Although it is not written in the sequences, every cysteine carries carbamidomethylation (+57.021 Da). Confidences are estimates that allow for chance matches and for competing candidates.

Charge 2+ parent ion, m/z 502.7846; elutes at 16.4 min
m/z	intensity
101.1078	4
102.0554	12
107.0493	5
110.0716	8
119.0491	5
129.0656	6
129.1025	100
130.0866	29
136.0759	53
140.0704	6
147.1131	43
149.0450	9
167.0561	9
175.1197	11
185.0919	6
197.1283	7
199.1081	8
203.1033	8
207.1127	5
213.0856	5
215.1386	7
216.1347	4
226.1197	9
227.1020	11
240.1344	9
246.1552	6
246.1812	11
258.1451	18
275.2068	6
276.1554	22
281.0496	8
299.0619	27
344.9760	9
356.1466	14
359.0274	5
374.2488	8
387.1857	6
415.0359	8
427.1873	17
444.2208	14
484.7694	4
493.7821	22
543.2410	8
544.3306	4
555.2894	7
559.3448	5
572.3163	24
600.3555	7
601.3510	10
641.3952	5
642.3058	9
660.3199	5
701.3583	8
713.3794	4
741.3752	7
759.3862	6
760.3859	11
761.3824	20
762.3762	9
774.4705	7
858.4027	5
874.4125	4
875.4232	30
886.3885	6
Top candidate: ETSKDVVVK, firm
PTMs: none
Molecular formula: C43H77N11O16
Explained intensity: 36%
Backbone bonds with an ion: 5 of 8
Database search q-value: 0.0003
From protein: Uncharacterized protein (CD630_23740, Q185P7)
Position in protein: 127-135
Assignments: {"147.1131": "y1", "246.1812": "y2", "559.3448": "y5", "774.4705": "y7", "660.3199": "b6", "759.3862": "b7", "129.1025": "y1-H2O", "130.0866": "y1-NH3", "213.0856": "b2-H2O", "543.2410": "b5-H2O", "642.3058": "b6-H2O", "741.3752": "b7-H2O", "102.0554": "a1", "203.1033": "a2", "493.7821": "precursor-H2O^2", "101.1078": "imm(K)"}

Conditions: Taxon: Clostridioides difficile 630. Sample conditions: strain: 630; material: spores; extract: total spore proteins, urea 8 M. Protein digestion was performed with trypsin. Precursors were fragmented using HCD; instrument: Q Exactive HF.